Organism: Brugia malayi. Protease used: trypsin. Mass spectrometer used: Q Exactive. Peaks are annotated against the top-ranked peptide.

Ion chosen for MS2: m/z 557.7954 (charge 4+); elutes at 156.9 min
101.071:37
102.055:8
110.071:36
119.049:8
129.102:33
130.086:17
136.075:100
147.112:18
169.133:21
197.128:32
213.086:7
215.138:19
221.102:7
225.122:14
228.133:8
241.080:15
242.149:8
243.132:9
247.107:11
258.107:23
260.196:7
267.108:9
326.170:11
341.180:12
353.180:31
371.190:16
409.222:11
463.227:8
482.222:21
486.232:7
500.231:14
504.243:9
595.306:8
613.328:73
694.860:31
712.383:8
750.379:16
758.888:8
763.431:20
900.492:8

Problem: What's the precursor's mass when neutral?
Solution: Multiplying (m/z − 1.00728) by 4 gives a neutral mass of 2227.152 Da.

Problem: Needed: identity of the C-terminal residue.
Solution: Lysine [K].

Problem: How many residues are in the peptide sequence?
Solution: 18 residues long.

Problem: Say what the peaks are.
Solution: 147.11 y1+ | 260.20 y2+ | 763.43 y6+ | 900.49 y7+ | 613.33 y10++ | 409.22 y10+++ | 694.86 y11++ | 758.89 y12++ | 243.13 b2+ | 371.19 b3+ | 500.23 b4+ | 712.38 b6+ | 129.10 y1-H2O+ | 130.09 y1-NH3+ | 750.38 y12-NH3++ | 225.12 b2-H2O+ | 353.18 b3-H2O+ | 482.22 b4-H2O+ | 595.31 b5-H2O+ | 102.06 a1+ | 215.14 a2+ | 169.13 internal PV-CO | 197.13 internal PV | 213.09 internal PD | 228.13 internal VQ | 242.15 internal LQ | 258.11 internal QE | 267.11 internal EH | 326.17 internal PVE | 341.18 internal PDK | 463.23 internal PVEH | 504.24 internal PDKY | 101.07 imm. Q | 110.07 imm. H | 136.08 imm. Y

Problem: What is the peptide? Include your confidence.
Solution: ELQELVQYPVEHPDKYLK
Certainty: 99%

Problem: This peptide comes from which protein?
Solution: vesicle-fusing ATPase (Bm1994, A0A0J9XXY9), residues 494 to 511.

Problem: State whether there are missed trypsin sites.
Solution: 1: after K15.